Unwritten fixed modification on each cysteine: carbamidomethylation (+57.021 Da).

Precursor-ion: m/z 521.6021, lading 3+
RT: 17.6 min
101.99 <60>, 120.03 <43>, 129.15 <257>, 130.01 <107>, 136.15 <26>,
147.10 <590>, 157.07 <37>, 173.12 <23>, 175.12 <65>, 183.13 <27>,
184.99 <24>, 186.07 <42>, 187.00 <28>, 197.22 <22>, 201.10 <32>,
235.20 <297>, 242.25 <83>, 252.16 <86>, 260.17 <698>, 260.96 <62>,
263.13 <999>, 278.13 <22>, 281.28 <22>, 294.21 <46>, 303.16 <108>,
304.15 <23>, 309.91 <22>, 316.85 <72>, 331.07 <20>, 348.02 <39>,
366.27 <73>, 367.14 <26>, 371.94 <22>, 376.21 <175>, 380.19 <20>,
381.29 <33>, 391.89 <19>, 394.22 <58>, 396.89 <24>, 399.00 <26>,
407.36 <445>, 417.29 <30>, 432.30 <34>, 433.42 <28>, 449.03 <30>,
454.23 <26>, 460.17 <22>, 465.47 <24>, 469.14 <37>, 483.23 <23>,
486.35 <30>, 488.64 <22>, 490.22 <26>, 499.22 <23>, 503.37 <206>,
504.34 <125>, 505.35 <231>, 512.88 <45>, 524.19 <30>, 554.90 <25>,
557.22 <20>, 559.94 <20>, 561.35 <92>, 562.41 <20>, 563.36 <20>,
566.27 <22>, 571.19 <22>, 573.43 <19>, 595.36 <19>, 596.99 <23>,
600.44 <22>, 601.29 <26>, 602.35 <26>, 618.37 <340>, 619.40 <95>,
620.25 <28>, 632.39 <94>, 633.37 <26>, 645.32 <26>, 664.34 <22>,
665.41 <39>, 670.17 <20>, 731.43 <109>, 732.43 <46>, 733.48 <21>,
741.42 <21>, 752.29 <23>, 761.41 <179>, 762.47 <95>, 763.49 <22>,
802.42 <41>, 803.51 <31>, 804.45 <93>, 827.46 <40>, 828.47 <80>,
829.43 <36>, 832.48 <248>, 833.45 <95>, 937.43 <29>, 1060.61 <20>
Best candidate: FRQEAEALDAEKR
Confidence: 99%
Calculated mass: 1561.7849 Da
Precursor mass error: -0.3 ppm
Share of listed intensity explained: 27%
Protein: Kelch repeat and K+ channel tetramerisation domain containing protein (TGME49_262150, S8F4L7)
Protein's organism: Toxoplasma gondii
Residues whose order the peaks leave open: F1-E4, A10-E11
Fragment annotation: 175.12 = y1; 252.16 = y4++; 303.16 = y2; 366.27 = y6++; 381.29 = b6++; 486.35 = y4-NH3; 503.37 = y4; 561.35 = b4; 562.41 = b4 isotope; 618.37 = y5; 619.40 = y5 isotope; 632.39 = b5; 633.37 = b5 isotope; 731.43 = y6; 732.43 = y6 isotope; 761.41 = b6; 762.47 = b6 isotope; 802.42 = y7; 804.45 = a7; 832.48 = b7; 833.45 = b7 isotope; 1060.61 = b9

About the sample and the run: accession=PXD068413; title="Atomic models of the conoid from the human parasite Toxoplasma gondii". Sample source (organism): Toxoplasma gondii. The enzyme used for digestion was trypsin. The measurements were made on Orbitrap Eclipse. The fragment scans are low resolution (about ±0.5 m/z).